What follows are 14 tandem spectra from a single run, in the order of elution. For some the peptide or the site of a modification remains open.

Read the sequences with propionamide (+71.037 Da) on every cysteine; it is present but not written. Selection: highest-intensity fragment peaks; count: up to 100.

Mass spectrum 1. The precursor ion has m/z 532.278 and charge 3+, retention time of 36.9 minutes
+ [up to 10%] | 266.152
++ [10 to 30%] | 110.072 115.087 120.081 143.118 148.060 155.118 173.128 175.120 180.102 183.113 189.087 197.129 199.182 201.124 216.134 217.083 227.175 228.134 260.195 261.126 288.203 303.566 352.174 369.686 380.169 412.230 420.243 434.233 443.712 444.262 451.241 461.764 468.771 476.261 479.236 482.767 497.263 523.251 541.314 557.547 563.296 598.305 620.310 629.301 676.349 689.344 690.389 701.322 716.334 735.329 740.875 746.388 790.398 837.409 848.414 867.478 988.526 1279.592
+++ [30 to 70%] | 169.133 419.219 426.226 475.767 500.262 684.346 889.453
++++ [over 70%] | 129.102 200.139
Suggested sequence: NLGANHVVTEEE[+14.0157]LR [speculative]; or NLGANHVVTE[+14.0157]EELR [speculative]; or NLGANHVVTEE[+14.0157]ELR [speculative]
Localization is not certain.
Neutral mass: 1593.812 Da
Peak labels for the leading candidate: 110.072 immonium H, 175.120 y(1)+, 200.139 a(2)+, 216.134 y(3)++, 228.134 b(2)+, 288.203 y(2)+, 380.169 GANH internal, 563.296 y(9)++, 620.310 y(10)++, 684.346 y(12)++, 689.344 y(5)+, 790.398 y(6)+, 889.453 y(7)+, 988.526 y(8)+

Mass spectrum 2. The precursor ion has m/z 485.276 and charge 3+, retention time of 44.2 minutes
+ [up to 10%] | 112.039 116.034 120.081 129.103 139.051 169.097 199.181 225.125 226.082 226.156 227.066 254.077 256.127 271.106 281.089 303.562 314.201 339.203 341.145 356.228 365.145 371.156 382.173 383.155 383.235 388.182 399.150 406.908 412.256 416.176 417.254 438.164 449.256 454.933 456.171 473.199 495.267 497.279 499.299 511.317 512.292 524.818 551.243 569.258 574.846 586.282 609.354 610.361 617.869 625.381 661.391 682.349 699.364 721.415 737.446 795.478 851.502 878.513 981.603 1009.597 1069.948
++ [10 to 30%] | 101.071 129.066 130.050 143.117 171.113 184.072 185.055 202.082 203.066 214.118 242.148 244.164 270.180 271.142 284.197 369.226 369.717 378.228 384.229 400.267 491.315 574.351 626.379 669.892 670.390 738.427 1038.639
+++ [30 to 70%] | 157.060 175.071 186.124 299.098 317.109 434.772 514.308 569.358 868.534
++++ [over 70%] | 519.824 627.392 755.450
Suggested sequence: N[+0.9840]SNVGLIQLNRPK [fair]; or NSN[+0.9840]VGLIQLNRPK [speculative]
Localization is not certain.
Neutral mass: 1452.806 Da
Peak labels for the leading candidate: 101.071 immonium Q, 129.103 y(1)-H2O+, 143.117 GL-CO internal, 171.113 GL internal, 175.071 a(2)+, 184.072 SN-H2O internal, 185.055 b(2)-H2O+, 186.124 NV-CO internal, 202.082 SN internal, 203.066 b(2)+, 214.118 NV internal, 226.156 y(2)-H2O+, 242.148 IQ internal, 244.164 y(2)+, 270.180 VGL internal, 271.142 NVG internal, 284.197 GLI internal, 299.098 b(3)-H2O+, 314.201 y(5)++, 317.109 b(3)+, 369.717 y(6)-NH3++, 378.228 y(6)++, 383.235 y(3)-NH3+, 388.182 a(4)+, 399.150 b(4)-NH3+, 400.267 y(3)+, 412.256 GLIQ internal, 416.176 b(4)+, 434.772 y(7)++, 456.171 b(5)-NH3+, 473.199 b(5)+, 491.315 y(8)++, 497.279 y(4)-NH3+, 512.292 QLNR internal, 514.308 y(4)+, 519.824 y(9)++, 569.258 b(6)-NH3+, 569.358 y(10)++, 586.282 b(6)+, 610.361 y(5)-NH3+, 617.869 y(11)-NH3++, 626.379 y(11)++, 627.392 y(5)+, 669.892 y(12)++, 670.390 y(12)++ 13C, 699.364 b(7)+, 738.427 y(6)-NH3+, 755.450 y(6)+, 851.502 y(7)-NH3+, 868.534 y(7)+, 1038.639 y(9)+

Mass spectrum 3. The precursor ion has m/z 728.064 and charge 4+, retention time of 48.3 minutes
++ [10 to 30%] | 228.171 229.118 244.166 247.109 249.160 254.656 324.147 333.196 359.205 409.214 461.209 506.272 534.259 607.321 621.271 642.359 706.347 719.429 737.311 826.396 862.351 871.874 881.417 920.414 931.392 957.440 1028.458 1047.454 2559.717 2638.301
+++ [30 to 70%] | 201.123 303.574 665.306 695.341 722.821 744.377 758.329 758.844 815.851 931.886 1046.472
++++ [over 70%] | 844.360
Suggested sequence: EVVKSEDGSDCGDADFDWHHTFPSR selected as M+2 [firm]
Calculated monoisotopic mass: 2906.2202 Da
Neutral mass: 2908.227 Da (M+2 peak)
Residues whose order the peaks leave open: E1-V2, V3-D10, F16-D17, W18-H19, P23-R25
Peak labels: 201.123 a(2)+, 228.171 VK internal, 229.118 b(2)+, 324.147 WH internal, 359.205 y(3)+, 506.272 y(4)+, 534.259 y(8)++, 607.321 y(5)+, 621.271 y(15)+++, 665.306 y(10)++, 722.821 y(11)++, 744.377 y(6)+, 758.329 y(12)++, 815.851 y(13)++, 826.396 b(8)-H2O+, 844.360 y(14)++, 931.392 y(15)++, 931.886 y(15)++ 13C, 1028.458 b(10)-H2O+, 1046.472 b(10)+

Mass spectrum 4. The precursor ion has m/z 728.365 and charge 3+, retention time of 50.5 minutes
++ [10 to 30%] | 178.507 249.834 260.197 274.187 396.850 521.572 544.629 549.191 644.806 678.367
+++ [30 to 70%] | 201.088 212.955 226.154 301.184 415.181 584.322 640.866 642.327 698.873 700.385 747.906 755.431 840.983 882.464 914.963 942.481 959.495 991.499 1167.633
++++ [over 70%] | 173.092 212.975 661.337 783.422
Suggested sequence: AEGPDM[+15.9949]AVDLPKGDINIEGPK selected as M+1 [good]
Calculated monoisotopic mass: 2181.0623 Da
Neutral mass: 2182.073 Da (M+1 peak)
Residues whose order the peaks leave open: A1-E2, P4-M6, V8-D9, P11-K12, G13-E18, G19-K21
Peak labels: 173.092 a(2)+, 201.088 b(2)+, 226.154 y(2)-H2O+, 301.184 y(3)+, 584.322 y(11)++, 640.866 y(12)++, 642.327 y(18)+++, 661.337 y(19)+++, 747.906 y(14)++, 783.422 y(15)++, 942.481 y(9)+, 959.495 y(19)-CH4SO++, 991.499 y(19)++, 1167.633 y(11)+

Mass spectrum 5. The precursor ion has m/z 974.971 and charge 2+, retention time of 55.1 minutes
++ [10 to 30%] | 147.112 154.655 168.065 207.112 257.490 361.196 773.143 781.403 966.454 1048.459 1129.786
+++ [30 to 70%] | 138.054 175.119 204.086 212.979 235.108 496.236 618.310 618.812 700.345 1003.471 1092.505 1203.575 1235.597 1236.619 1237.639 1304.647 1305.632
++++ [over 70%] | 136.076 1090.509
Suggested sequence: ISSNNQTISGWENGVWR selected as M+1 [good]
Calculated monoisotopic mass: 1946.9235 Da
Neutral mass: 1947.927 Da (M+1 peak)
Residues whose order the peaks leave open: I1-Q6, G10-V15
Peak labels: 175.119 y(1)+, 361.196 y(2)+, 1003.471 y(8)+, 1090.509 y(9)+, 1203.575 y(10)+, 1304.647 y(11)+

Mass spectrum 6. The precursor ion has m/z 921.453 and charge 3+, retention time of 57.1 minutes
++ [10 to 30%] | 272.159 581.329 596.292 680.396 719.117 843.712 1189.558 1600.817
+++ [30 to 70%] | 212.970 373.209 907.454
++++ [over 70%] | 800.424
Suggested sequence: VATLTSEEESDPPTYKDAFPPLPEK selected as M+1 [tentative]
Neutral mass: 2761.337 Da (M+1 peak)
Peak labels: 272.159 b(3)+, 373.209 y(3)+, 680.396 y(6)+, 800.424 y(14)++

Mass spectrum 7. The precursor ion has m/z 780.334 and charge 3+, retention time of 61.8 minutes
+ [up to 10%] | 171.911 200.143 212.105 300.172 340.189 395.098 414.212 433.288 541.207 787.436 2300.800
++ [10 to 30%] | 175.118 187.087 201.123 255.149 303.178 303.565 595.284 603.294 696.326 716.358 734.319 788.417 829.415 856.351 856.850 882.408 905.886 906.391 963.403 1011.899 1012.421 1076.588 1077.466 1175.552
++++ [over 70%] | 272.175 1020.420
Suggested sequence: WINDVEDSYGQQWTYEQR plus a sodium ion in place of a proton (+21.982 Da), site not determined [good]
Neutral mass: 2337.980 Da
Peak labels: 175.118 y(1)+, 272.175 a(2)+, 300.172 b(2)+, 303.178 y(2)+, 414.212 b(3)+, 595.284 y(4)+, 696.326 y(5)+, 856.351 y(13)++, 856.850 y(13)++ 13C, 882.408 y(6)+, 905.886 y(14)++, 906.391 y(14)++ 13C, 963.403 y(15)++, 1011.899 y(16)-NH3++, 1020.420 y(16)++

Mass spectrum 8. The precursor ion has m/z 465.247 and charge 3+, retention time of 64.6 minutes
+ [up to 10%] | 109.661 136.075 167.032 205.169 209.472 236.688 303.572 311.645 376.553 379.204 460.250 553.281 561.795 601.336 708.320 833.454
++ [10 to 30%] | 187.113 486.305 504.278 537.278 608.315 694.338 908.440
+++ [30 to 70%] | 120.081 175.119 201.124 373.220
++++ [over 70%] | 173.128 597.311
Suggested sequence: SLADLTAVDIPTR and a sodium ion in place of a proton (+21.982 Da), position not fixed by the fragments [good]
Neutral mass: 1392.719 Da
Peak labels: 173.128 a(2)+, 175.119 y(1)+, 187.113 y(3)++, 201.124 b(2)+, 373.220 y(3)+, 486.305 y(4)+, 553.281 y(10)-NH3++, 561.795 y(10)++, 597.311 y(11)++, 601.336 y(5)+, 694.338 b(7)+, 908.440 b(9)+

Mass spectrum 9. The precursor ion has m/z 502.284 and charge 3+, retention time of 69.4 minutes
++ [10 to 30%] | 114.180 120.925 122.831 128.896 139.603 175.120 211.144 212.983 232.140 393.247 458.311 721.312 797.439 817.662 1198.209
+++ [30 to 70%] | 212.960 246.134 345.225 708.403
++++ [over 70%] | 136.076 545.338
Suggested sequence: PLISLSGEYSIIGR [firm]
Calculated monoisotopic mass: 1503.8297 Da
Neutral mass: 1503.830 Da
Residues whose order the peaks leave open: P1-L2, I3-E8
Peak labels: 136.076 immonium Y, 175.120 y(1)+, 211.144 b(2)+, 232.140 y(2)+, 345.225 y(3)+, 393.247 b(4)-H2O+, 458.311 y(4)+, 545.338 y(5)+, 708.403 y(6)+, 797.439 b(8)+

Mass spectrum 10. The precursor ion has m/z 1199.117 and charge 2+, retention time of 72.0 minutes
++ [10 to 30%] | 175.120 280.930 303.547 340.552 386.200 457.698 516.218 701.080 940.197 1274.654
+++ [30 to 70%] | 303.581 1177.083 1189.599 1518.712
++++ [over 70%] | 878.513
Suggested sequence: SVQALGQTFARDEDLTAFLASR selected as M+1 [tentative]
Neutral mass: 2396.219 Da (M+1 peak)
Peak labels: 175.120 y(1)+, 878.513 y(8)+, 1274.654 b(12)+, 1518.712 b(14)+

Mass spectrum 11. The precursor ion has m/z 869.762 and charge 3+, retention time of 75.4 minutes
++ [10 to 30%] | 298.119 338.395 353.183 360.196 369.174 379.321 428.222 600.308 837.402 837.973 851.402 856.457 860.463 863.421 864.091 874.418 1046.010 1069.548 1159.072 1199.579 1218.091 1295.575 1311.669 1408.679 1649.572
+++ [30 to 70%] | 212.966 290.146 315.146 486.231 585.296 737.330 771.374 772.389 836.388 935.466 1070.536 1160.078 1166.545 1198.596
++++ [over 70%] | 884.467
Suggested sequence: RDVDVWLWQLEGSSVVTM[+15.9949]EGQR selected as M+1 [firm]
Calculated monoisotopic mass: 2605.2595 Da
Neutral mass: 2606.264 Da (M+1 peak)
Residues whose order the peaks leave open: R1-D4, G12-S14, T17-E19, G20-R22
Peak labels: 315.146 WQ internal, 360.196 y(3)+, 486.231 b(4)+, 585.296 b(5)+, 737.330 y(6)+, 771.374 b(6)+, 772.389 y(7)-CH4SO+, 836.388 y(7)+, 863.421 precursor-H2O+++, 884.467 b(7)+, 935.466 y(8)+, 1070.536 b(8)+, 1159.072 y(20)-H2O++, 1166.545 y(11)+, 1198.596 b(9)+, 1295.575 y(12)+, 1311.669 b(10)+, 1408.679 y(13)+

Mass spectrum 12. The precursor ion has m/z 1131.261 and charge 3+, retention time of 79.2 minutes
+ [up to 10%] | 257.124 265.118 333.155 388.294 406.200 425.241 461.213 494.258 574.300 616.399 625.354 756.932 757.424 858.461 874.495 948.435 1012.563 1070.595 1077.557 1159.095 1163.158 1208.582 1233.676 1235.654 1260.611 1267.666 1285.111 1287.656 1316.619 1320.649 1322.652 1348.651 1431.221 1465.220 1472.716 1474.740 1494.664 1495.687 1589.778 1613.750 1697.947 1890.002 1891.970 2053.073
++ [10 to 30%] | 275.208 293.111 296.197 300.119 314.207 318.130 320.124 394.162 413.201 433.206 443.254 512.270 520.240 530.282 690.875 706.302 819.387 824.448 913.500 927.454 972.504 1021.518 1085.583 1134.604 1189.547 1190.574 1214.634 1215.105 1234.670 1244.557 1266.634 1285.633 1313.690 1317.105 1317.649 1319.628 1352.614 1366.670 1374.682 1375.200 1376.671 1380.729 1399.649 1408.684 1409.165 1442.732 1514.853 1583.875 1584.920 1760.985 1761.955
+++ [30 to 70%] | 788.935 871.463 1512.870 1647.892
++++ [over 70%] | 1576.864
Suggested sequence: IVTESLNTSQ[+0.9840]YTYEIAPVFVLM[+15.9949]EEEVLKK selected as M+1 [tentative]; or IVTESLN[+0.9840]TSQYTYEIAPVFVLM[+15.9949]EEEVLKK selected as M+1 [speculative]; or IVTESLNTSQYTYEIAPVFVLM[+15.9949]EEEVLKK selected as M+2 [speculative]
Deamidation and a 13C precursor both add about 1 Da.
Neutral mass: 3390.761 Da (M+1 peak)
Peak labels for the leading candidate: 265.118 YT internal, 275.208 y(2)+, 293.111 Q[+0.9840]Y internal, 296.197 b(3)-H2O+, 300.119 TES-H2O internal, 314.207 b(3)+, 318.130 TES internal, 388.294 y(3)+, 394.162 Q[+0.9840]YT internal, 425.241 b(4)-H2O+, 443.254 b(4)+, 512.270 b(5)-H2O+, 530.282 b(5)+, 616.399 y(5)+, 625.354 b(6)-H2O+, 690.875 y(11)++, 756.932 y(13)-CH4SO++, 788.935 y(13)++, 824.448 y(14)++, 858.461 b(8)+, 874.495 y(7)+, 1021.518 y(8)+, 1077.557 y(18)++, 1134.604 y(9)+, 1159.095 y(19)++, 1214.634 y(20)-H2O++, 1215.105 y(20)-NH3++, 1233.676 y(10)+, 1234.670 y(10)+ 13C, 1317.649 y(22)++, 1320.649 b(12)-H2O+, 1374.682 y(23)++, 1380.729 y(11)+, 1431.221 y(24)++, 1442.732 y(25)-CH4SO++, 1474.740 y(25)++, 1512.870 y(13)-CH4SO+, 1576.864 y(13)+, 1589.778 y(27)++, 1613.750 b(14)-NH3+, 1647.892 y(14)+, 1760.985 y(15)+, 1890.002 y(16)+, 2053.073 y(17)+

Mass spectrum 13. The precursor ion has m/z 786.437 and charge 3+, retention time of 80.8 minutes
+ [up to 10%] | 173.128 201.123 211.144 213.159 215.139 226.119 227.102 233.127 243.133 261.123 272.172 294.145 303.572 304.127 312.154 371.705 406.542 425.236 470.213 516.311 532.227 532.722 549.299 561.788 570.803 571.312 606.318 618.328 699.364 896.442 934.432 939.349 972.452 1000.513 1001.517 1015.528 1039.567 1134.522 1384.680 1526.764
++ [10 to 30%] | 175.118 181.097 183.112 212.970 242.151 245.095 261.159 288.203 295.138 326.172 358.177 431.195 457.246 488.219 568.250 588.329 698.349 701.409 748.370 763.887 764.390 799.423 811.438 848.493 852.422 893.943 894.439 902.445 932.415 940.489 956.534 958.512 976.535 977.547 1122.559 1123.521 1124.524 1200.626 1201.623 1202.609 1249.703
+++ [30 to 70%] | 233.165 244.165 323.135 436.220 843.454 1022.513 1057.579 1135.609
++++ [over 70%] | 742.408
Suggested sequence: FIPSM[+15.9949]VGPILEVTLTPEVELR selected as M+1 [firm]
Calculated monoisotopic mass: 2355.2760 Da
Neutral mass: 2356.289 Da (M+1 peak)
Residues whose order the peaks leave open: F1-I2, P3-G7, P8-I9, L10-E11, P16-E17, V18-E19
Peak labels: 175.118 y(1)+, 233.165 a(2)+, 261.159 b(2)+, 288.203 y(2)+, 326.172 PEV internal, 371.705 y(6)++, 431.195 PSM[+15.9949]V internal, 488.219 PSM[+15.9949]VG internal, 516.311 y(4)+, 742.408 y(6)+, 748.370 b(7)+, 843.454 y(7)+, 940.489 b(9)-H2O+, 956.534 y(8)+, 958.512 b(9)+, 1039.567 y(9)-H2O+, 1057.579 y(9)+, 1200.626 b(11)+, 1201.623 b(11)+ 13C

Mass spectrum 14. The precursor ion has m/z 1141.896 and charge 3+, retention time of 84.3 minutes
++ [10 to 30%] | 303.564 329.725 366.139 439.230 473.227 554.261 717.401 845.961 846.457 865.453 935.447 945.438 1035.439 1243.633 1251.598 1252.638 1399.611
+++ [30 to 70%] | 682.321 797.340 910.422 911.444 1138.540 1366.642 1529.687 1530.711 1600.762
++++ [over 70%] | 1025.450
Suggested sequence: AADPVSPLLHELTFQAMAYDLLDIDQDTYR selected as M+2 [good]
Calculated monoisotopic mass: 3420.6548 Da
Neutral mass: 3422.666 Da (M+2 peak)
Residues whose order the peaks leave open: A1-M17, T28-R30
Peak labels: 439.230 y(3)+, 554.261 y(4)+, 682.321 y(5)+, 797.340 y(6)+, 846.457 b(9)-H2O+, 910.422 y(7)+, 1025.450 y(8)+, 1138.540 y(9)+, 1251.598 y(10)+, 1366.642 y(11)+, 1529.687 y(12)+, 1600.762 y(13)+

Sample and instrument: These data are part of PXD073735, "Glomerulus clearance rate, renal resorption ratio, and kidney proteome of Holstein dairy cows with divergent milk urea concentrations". The origin of the sample is Bos taurus. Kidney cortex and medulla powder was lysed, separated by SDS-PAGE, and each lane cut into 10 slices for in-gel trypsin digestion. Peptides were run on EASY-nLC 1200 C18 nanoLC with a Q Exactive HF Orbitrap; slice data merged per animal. Sample conditions: strain: German Holstein; material: kidney cortex and medulla; medium: total mixed ration, 15% crude protein. Peptides were generated by digestion with trypsin. Acquisition instrument: Q Exactive HF.